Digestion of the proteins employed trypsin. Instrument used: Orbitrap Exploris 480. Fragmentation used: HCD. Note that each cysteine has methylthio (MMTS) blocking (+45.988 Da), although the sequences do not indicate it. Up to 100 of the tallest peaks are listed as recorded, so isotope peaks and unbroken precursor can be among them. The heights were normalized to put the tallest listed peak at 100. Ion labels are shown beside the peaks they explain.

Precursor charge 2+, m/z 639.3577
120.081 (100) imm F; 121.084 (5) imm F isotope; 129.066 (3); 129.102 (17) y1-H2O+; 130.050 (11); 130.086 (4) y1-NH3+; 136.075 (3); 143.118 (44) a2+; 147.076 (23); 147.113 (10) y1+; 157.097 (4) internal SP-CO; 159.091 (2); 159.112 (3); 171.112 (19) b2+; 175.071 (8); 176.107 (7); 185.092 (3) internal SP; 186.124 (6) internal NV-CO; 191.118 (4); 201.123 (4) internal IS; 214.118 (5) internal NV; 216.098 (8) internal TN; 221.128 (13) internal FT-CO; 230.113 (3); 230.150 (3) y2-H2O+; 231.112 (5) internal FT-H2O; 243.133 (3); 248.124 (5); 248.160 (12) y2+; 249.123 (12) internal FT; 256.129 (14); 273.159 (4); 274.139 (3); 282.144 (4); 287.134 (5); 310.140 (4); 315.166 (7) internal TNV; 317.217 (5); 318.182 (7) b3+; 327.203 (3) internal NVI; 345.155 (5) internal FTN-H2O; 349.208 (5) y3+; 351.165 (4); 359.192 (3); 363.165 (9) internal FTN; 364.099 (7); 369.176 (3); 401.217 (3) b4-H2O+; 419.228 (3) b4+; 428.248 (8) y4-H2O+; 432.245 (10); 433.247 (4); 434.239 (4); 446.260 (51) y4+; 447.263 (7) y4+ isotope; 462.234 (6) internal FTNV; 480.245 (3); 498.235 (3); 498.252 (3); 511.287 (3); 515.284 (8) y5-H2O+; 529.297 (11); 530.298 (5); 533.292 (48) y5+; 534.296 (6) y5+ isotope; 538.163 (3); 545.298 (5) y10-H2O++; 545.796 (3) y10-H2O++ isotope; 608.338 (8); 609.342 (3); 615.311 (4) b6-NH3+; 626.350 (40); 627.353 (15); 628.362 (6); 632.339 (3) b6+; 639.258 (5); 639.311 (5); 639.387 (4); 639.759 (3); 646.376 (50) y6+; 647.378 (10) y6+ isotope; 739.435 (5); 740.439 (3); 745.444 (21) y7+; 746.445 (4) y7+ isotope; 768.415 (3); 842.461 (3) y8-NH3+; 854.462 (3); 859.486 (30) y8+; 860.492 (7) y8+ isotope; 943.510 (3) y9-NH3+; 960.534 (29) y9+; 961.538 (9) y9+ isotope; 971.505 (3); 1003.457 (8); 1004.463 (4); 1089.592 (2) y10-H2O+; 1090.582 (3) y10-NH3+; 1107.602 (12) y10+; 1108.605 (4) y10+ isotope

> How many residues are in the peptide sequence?
Length: 12 residues.

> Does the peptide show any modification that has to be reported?
No, nothing to report.

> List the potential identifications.
GIFTNVISPTTK (firm, 99%)